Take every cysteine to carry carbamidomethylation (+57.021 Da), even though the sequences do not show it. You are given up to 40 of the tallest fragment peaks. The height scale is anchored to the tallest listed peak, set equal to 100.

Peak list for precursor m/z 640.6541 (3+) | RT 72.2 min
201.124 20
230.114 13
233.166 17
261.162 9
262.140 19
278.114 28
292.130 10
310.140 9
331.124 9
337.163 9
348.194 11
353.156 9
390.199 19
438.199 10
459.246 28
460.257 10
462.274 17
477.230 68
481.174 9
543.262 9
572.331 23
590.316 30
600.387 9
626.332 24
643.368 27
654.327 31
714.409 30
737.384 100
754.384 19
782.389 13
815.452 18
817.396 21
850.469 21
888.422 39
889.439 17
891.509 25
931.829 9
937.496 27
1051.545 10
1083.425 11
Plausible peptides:
- YNYGVEGTVSIFLSGADK	90%
Modified residues: none; Precursor mass error: +4.8 ppm; Cleavages seen: 8 of 17; Protein match: Apolipophorin isoform X1 (LOC113521068, A0A6J1X726); Residues: 48-65; Taxon: Galleria mellonella; Observed mass: 1918.940 Da; Stretches of unproven order: Y1-N2, Y3-V9, G15-A16, D17-K18
Peak identities: 230.114 [y5-18^2]; 262.140 [y2]; 278.114 [b2]; 331.124 [SGAD internal]; 348.194 [SIF internal]; 390.199 [y4]; 477.230 [y5]; 481.174 [b4-17]; 590.316 [y6]; 737.384 [y7]; 850.469 [y8]; 937.496 [y9]

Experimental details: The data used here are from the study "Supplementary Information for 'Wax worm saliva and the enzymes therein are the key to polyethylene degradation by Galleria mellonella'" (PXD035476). Species of origin: Galleria mellonella. Conditions of this sample: material: saliva; time: larva; medium: beeswax. Enzymatic digestion was performed using trypsin. Mass spectrometer used: Q Exactive HF.